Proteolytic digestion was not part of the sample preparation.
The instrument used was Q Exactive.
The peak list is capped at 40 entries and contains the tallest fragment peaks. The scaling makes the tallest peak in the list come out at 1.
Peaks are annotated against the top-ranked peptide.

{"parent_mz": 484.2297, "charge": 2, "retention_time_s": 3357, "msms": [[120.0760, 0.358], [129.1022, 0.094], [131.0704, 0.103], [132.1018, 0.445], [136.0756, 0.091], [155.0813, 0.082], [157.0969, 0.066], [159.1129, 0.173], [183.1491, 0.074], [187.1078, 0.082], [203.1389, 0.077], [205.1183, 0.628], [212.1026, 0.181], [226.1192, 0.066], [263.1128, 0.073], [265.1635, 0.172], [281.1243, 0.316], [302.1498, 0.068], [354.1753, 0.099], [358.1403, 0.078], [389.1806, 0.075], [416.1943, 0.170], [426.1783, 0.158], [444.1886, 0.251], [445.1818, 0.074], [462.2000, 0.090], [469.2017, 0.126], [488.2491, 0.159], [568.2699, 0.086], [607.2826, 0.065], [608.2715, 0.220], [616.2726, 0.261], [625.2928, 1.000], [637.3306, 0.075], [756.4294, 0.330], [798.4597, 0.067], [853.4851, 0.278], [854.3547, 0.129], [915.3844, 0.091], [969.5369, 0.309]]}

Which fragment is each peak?
y2 at 205.1183, b2 at 212.1026, b4 at 462.2000, b6 at 616.2726, y2-H2O at 187.1078, y5-H2O at 488.2491, b3-H2O at 281.1243, b4-H2O at 444.1886, internal PGF at 302.1498, internal PGFS at 389.1806, imm. Y at 136.0756

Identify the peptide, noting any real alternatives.
* NPSYPGFSV: almost certain

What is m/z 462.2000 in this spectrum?
That's b4 at m/z 462.2000, in other words the first 4 residues (NPSY), charge 1+.

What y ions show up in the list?
y2.